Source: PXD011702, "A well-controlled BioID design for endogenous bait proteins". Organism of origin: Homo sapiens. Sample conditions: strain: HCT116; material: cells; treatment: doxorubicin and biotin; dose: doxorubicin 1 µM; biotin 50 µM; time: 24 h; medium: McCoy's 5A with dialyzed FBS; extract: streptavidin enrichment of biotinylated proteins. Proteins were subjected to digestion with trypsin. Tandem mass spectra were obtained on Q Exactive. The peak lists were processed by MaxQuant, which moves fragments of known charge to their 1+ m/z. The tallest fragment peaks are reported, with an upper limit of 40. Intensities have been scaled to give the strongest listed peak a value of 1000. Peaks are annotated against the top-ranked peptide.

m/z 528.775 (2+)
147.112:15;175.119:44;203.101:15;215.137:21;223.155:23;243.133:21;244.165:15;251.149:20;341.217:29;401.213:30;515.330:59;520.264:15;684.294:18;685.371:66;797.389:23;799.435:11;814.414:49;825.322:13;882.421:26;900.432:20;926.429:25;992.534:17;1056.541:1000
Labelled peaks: 1056.541 (p); 685.371 (y5); 814.414 (y6); 175.119 (y1); 401.213 (y3); 882.421 (b7); 926.429 (y7-NH3); 797.389 (y6-NH3); 215.137 (a2); 243.133 (b2); 520.264 (p-NH3++)
Suggested sequence: LEEQRPER - 99%
Chemical formula: C43H73N15O16
Theoretical neutral mass: 1055.5360 Da
Bond coverage: 4 of 7
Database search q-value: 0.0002
Precursor neutral mass: 1055.535 Da
Stretches of unproven order: L1-E2, Q4-R5, P6-E7